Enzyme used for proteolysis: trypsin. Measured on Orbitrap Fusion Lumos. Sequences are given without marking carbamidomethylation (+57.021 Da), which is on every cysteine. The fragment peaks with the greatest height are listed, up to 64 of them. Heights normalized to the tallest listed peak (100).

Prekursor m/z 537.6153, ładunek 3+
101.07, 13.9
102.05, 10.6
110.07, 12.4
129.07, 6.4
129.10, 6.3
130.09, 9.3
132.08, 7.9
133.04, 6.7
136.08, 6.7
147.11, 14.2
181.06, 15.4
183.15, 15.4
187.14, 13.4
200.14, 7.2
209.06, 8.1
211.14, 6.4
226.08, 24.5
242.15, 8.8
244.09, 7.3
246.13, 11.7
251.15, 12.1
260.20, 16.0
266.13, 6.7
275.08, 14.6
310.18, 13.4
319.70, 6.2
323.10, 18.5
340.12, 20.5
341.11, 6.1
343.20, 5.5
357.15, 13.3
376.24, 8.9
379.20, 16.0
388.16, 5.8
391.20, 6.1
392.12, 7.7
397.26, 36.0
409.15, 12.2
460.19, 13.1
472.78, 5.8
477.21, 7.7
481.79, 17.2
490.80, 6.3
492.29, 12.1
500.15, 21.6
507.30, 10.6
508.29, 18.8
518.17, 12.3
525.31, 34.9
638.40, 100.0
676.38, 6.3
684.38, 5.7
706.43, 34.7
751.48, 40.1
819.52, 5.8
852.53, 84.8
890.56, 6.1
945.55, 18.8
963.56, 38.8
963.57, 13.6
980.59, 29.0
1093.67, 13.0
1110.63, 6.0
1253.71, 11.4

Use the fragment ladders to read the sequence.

Precursor m/z 537.6153, charge 3+, neutral mass 1609.824 Da.

y ladder, starting at 19.018 for water plus a proton, read from the C-terminus:
y1 147.11: +128.09 = K
y2 260.20: +113.09 = L/I
y3 397.26: +137.06 = H
y4 525.31: +128.05 = Q
y5 638.40: +113.09 = L/I
y6 751.48: +113.08 = L/I
y7 852.53: +101.05 = T
y8 980.59: +128.06 = Q
y9 1093.67: +113.08 = L/I
y10 1253.71: +160.04 = C(+57.02)
Spacing between the final y ion and MH+: 357.12 = a stretch of undetermined residues

b ladder, read from the N-terminal end, beginning with a proton (1.007):
b2 244.09: +243.08 = a gap that fits D + Q, or E + N, or G + W (order open)
b4 518.17: +274.08 = a gap that fits C(+57.02) + N (order open)

Given the precursor mass, the b ion at 244.09 and the y ion at 1253.71 break bonds that are 114.04 apart: N

Result: [243.08]NCLQTLLQHLK, incomplete where a mass is shown. Leu and Ile weigh the same, so both are written L.

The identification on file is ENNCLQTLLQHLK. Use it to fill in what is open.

243.08: EN, 243.086 by calculation
Whole peptide: calculated 1609.825 Da, measured 1609.824.

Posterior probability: 0.99
Peaks accounted for: {"147.11": "y1", "260.20": "y2", "397.26": "y3", "525.31": "y4", "638.40": "y5", "319.70": "y5++", "751.48": "y6", "376.24": "y6++", "852.53": "y7", "980.59": "y8", "490.80": "y8++", "1093.67": "y9", "1253.71": "y10", "684.38": "y11++", "244.09": "b2", "518.17": "b4", "129.10": "y1-H2O", "130.09": "y1-NH3", "507.30": "y4-H2O", "508.29": "y4-NH3", "963.56": "y8-NH3", "481.79": "y8-H2O++", "226.08": "b2-H2O", "340.12": "b3-H2O", "341.11": "b3-NH3", "500.15": "b4-H2O", "102.05": "a1", "242.15": "internal-LQ", "251.15": "internal-HL", "266.13": "internal-QH", "275.08": "internal-NC", "343.20": "internal-LQT", "388.16": "internal-NCL", "492.29": "internal-LLQH", "101.07": "imm Q", "110.07": "imm H", "133.04": "imm C(cam)"}